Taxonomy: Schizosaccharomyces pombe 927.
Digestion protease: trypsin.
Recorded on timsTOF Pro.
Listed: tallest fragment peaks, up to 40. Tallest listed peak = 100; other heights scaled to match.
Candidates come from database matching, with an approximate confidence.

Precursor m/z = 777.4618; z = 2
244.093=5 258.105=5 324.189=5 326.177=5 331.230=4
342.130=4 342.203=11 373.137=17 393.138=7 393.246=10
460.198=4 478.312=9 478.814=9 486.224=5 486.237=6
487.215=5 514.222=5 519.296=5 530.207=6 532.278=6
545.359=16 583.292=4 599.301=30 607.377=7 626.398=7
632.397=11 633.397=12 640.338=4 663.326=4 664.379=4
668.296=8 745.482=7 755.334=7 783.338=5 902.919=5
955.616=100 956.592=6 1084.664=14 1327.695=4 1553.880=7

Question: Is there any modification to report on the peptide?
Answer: No, there is none to report.

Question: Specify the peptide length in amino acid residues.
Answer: Peptide length = 14 residues.

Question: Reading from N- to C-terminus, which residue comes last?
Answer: It is lysine (K).

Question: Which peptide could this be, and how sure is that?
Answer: IIDQEPLISLTIAK, 99%

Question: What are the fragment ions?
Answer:
mz,ion
244.093,int(DQ)
324.189,b3-H2O
331.230,y3
342.203,b3
373.137,int(DQE)
478.312,y9^2
478.814,y9^2 iso1
545.359,y5
599.301,b5
632.397,y6
664.379,y12^2
745.482,y7
955.616,y9
1084.664,y10

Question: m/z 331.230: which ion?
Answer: The peak at m/z 331.230 belongs to y3, i.e. the last 3 residues (IAK), charge 1+.

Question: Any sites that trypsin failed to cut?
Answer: No site was missed.

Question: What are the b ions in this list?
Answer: b3 and b5.

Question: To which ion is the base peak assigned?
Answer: At m/z 955.616 the ion is y9, which denotes the last 9 residues (PLISLTIAK), charge 1+.